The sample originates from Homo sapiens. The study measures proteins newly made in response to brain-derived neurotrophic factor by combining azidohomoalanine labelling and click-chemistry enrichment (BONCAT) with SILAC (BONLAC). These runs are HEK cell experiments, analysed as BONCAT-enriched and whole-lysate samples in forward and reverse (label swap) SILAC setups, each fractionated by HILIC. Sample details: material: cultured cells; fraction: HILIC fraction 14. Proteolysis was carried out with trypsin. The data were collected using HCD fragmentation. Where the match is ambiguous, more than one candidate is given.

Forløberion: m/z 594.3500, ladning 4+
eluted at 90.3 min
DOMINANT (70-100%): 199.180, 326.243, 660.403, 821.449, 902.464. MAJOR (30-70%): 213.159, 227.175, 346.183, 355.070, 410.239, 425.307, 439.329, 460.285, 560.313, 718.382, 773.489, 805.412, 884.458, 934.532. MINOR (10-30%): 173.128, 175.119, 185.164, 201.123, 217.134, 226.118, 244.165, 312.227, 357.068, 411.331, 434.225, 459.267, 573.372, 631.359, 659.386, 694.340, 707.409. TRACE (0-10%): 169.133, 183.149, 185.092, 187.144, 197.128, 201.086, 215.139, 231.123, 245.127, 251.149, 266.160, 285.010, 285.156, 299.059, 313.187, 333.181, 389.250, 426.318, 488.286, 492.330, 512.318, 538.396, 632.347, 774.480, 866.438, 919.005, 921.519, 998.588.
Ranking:
1. LIVLVPPSKPTVNIPSSATIGNR picked at isotope +1, probability 50%
2. LIVLVPPSKPTVN[Deamidated]IPSSATIGNR, probability 40%
Either deamidation, or the instrument picked a heavier isotope.
Protein's organism: Homo sapiens
Annotation for the leading candidate:
169.133,internal VP-CO
173.128,internal TV-CO
175.119,y(1)
185.092,internal PS
185.164,internal IV-CO
187.144,internal TI-CO
197.128,internal VP
199.180,a(2)
201.123,internal TV
213.159,internal IV
215.139,internal TI
227.175,b(2)
285.156,internal IGN
312.227,internal VLV
313.187,internal PSK
326.243,b(3)
346.183,y(3)
410.239,internal PPSK
411.331,a(4)
439.329,b(4)
459.267,y(4)
538.396,b(5)
560.313,y(5)
573.372,b(11) 2+
631.359,y(6)
718.382,y(7)
805.412,y(8)
821.449,y(16) 2+
884.458,y(9)-H2O
902.464,y(9)